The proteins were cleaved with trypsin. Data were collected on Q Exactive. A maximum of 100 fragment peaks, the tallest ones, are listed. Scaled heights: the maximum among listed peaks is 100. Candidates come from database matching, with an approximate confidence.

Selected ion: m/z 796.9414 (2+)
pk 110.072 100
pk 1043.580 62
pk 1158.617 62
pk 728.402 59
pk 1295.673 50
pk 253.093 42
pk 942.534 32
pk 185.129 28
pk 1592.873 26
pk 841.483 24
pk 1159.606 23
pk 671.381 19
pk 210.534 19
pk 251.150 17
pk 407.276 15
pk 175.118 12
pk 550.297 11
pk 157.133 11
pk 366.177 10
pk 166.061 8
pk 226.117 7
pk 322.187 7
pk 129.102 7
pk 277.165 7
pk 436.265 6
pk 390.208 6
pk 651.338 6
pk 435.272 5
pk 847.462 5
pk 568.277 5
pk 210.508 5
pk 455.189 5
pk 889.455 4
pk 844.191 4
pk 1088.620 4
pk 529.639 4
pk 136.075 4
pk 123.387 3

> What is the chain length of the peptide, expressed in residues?
16 residues in total.

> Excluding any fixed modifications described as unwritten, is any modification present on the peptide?
None to report.

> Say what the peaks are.
175.118 (y1), 390.208 (y4), 671.381 (y7), 728.402 (y8), 841.483 (y9), 942.534 (y10), 1043.580 (y11), 1158.617 (y12), 1295.673 (y13), 185.129 (b2), 435.272 (b4), 550.297 (b5), 651.338 (b6), 847.462 (b8-H2O), 157.133 (a2), 407.276 (a4), 1592.873 (prec), 226.117 (internal GPA), 251.150 (internal IH), 253.093 (internal HD), 322.187 (internal AIH), 366.177 (internal IHD), 455.189 (internal HDTT), 110.072 (imm H)

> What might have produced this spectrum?
IAIHDTTLGPALGGTR (99%)